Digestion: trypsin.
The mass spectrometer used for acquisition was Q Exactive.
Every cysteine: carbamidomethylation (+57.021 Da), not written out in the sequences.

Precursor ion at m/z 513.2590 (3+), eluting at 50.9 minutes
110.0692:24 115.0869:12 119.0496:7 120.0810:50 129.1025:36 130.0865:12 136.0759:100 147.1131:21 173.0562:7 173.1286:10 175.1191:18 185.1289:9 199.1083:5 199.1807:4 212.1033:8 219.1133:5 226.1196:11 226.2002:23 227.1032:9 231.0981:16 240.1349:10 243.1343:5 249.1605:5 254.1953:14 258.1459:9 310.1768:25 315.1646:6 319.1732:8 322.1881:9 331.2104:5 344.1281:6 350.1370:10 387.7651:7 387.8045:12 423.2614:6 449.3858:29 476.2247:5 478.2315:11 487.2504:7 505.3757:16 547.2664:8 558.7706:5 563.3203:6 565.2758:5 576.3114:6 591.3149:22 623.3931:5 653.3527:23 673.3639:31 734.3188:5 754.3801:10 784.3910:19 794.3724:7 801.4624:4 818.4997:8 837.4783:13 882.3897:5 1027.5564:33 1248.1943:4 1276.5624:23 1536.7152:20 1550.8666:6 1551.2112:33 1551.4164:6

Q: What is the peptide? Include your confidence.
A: {"KN(+0.98)AYLYMTEIYK": "98%"}

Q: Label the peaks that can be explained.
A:
y1	147.1131
y2	310.1768
y3	423.2614
y5	653.3527
y6	784.3910
b3	315.1646
b4	478.2315
b5	591.3149
b6	754.3801
y1-H2O	129.1025
y1-NH3	130.0865
b2-H2O	226.1196
b2-NH3	227.1032
a5	563.3203
N(+0.98)AY internal	350.1370
Y immonium	136.0759

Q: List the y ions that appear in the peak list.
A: y1, y2, y3, y5 and y6.

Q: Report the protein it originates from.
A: Uncharacterized protein (FUT82_06465, A0A0B7GV07, Treponema phagedenis), residues 36 to 47.